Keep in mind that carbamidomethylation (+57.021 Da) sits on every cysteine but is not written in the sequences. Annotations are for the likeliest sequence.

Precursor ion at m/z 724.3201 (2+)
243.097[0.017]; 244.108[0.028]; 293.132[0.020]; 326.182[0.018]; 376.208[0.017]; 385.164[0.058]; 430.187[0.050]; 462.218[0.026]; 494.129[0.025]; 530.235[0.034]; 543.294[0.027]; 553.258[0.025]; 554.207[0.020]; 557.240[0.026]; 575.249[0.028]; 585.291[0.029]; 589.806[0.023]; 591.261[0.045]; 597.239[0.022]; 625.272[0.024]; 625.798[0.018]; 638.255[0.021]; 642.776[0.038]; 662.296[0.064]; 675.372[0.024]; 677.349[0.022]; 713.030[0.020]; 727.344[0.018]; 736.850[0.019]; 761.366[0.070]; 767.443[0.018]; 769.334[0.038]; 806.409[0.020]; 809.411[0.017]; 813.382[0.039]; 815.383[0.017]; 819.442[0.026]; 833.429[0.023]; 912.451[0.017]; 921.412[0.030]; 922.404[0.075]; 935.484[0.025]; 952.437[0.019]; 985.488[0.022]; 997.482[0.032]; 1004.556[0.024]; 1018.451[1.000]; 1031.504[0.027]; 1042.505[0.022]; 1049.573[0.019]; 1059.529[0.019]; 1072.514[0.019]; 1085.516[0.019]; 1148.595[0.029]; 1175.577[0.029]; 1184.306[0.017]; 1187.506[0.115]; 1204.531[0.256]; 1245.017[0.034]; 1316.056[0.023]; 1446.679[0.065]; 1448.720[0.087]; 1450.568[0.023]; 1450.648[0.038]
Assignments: 462.218 [y4], 591.261 [y5], 662.296 [y6], 761.366 [y7], 1018.451 [y9], 1204.531 [y10], 244.108 [b2], 430.187 [b3], 1187.506 [y10-NH3], 557.240 [internal-PCVAE]
Proposed sequence: GWWPCVAEEGEK (prob. 99%)
Modifications: only the fixed ones
Elemental formula: C65H90N16O20S
Calculated monoisotopic mass: 1446.6238 Da
Precursor mass error: +1.3 ppm
Explained intensity: 53%
Bonds covered: 6 of 11
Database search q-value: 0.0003
Protein: Dysferlin (DYSF, O75923)
Location: 1967-1978
Taxon: Homo sapiens
Observed mass: 1446.626 Da

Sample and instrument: The biological material was derived from Homo sapiens. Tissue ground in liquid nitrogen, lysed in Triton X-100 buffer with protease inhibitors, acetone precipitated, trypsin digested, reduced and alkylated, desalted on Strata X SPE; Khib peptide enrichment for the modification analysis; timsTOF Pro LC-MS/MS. The digesting enzyme was trypsin. Acquisition instrument: timsTOF Pro. Where isotope peaks gave a fragment's charge, it was converted to its singly charged m/z.